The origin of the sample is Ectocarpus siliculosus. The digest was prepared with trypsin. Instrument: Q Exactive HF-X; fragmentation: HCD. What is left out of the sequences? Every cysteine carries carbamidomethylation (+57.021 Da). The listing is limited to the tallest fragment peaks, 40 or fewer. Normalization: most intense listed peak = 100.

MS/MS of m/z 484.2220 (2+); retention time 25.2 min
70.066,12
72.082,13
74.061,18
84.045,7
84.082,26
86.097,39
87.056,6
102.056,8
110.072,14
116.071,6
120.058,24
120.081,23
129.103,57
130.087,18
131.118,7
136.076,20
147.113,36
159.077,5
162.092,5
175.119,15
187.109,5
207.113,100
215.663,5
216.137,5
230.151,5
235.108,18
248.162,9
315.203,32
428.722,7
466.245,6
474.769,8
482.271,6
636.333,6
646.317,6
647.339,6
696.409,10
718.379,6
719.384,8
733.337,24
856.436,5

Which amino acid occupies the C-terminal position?
That is lysine (K).

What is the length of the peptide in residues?
9 residues long.

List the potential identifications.
1. SFSSEDPAK (prob. 99%)

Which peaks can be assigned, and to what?
Imm-P at 70.066, Imm-E-H2O at 84.045, Imm-K-NH3 at 84.082, Imm-E at 102.056, Imm-F at 120.081, y1-H2O+ at 129.103, y1-NH3+ at 130.087, y1+ at 147.113, a2+ at 207.113, b2+ at 235.108, y3+ at 315.203, y7+ at 733.337

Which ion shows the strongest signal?
The m/z 207.113 peak is a2+, meaning the first 2 residues (SF), charge 1+, minus CO.